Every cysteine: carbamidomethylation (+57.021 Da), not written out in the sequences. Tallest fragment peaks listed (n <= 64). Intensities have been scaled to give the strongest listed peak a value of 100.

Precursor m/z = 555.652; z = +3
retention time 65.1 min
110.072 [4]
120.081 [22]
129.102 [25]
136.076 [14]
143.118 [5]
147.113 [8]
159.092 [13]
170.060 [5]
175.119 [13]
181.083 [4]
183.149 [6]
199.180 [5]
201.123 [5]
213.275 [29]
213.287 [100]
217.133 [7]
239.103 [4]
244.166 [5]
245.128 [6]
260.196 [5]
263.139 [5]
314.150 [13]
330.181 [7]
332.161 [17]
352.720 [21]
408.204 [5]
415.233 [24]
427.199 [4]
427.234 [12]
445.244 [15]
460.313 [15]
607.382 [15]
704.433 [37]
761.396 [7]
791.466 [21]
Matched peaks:
120.081,immonium F
129.102,y1-H2O
147.113,y1
159.092,immonium W
260.196,y2
314.150,internal-SPF-H2O
332.161,internal-SPF
352.720,y6(2+)
427.199,b3-NH3
445.244,internal-LSPF
460.313,y4
607.382,y5
704.433,y6
761.396,b6
791.466,y7
Assignment: WKEFLGLSPFSLIK
P(correct): 0.99
Could also be: none found
Mods: none; Monoisotopic mass: 1663.9338 Da; Share of listed intensity explained: 47%; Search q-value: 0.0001; Source protein: HAUS augmin-like complex subunit 6 (HAUS6, Q7Z4H7); Location: 380-393; Species: Homo sapiens; Measured neutral mass: 1663.934 Da; Residues whose order the peaks leave open: W1-G6, S11-L12

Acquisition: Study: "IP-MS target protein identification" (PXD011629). Sample details: material: SDS-PAGE gel band of immunoprecipitate; treatment: immunoprecipitation with monoclonal antibody; extract: antibody pull-down, in-gel digest. Enzyme: trypsin. The data were collected using HCD fragmentation.